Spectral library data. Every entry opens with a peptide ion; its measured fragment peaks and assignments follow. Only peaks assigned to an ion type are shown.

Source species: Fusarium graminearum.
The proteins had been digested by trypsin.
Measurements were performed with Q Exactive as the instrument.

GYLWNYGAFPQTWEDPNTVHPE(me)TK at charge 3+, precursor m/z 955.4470
212.103 : 225 <PN internal>,
221.093 : 430 <b2>,
226.119 : 373 <PQ internal>,
230.114 : 146 <QT internal>,
241.119 : 83 <PE(me) internal>,
248.161 : 179 <y2>,
272.176 : 123 <LW-CO internal>,
278.113 : 124 <NY internal>,
300.170 : 121 <LW internal>,
301.130 : 132 <WN internal>,
309.157 : 86 <PQT-H2O internal>,
327.166 : 235 <PQT internal>,
334.178 : 317 <b3>,
335.136 : 184 <NYG internal>,
391.218 : 84 <y3>,
406.171 : 116 <NYGA internal>,
488.273 : 920 <y4>,
518.775 : 139 <y9(2+)>,
520.258 : 77 <b4>,
549.278 : 202 <PNTVH internal>,
607.320 : 180 <y5-H2O>,
617.272 : 165 <b5-NH3>,
625.332 : 355 <y5>,
634.300 : 81 <b5>,
642.286 : 98 <PQTWE internal>,
757.317 : 360 <PQTWED internal>,
780.341 : 96 <b6-NH3>,
839.896 : 87 <y14-NH3(2+)>,
888.420 : 162 <y15-NH3(2+)>,
896.930 : 427 <y15(2+)>,
1034.501 : 101 <y18(2+)>,
1036.544 : 1000 <y9>,
1151.572 : 259 <y10>,
1280.613 : 343 <y11>,
1466.694 : 257 <y12>,
1567.738 : 210 <y13>
Estimated confidence: 0.90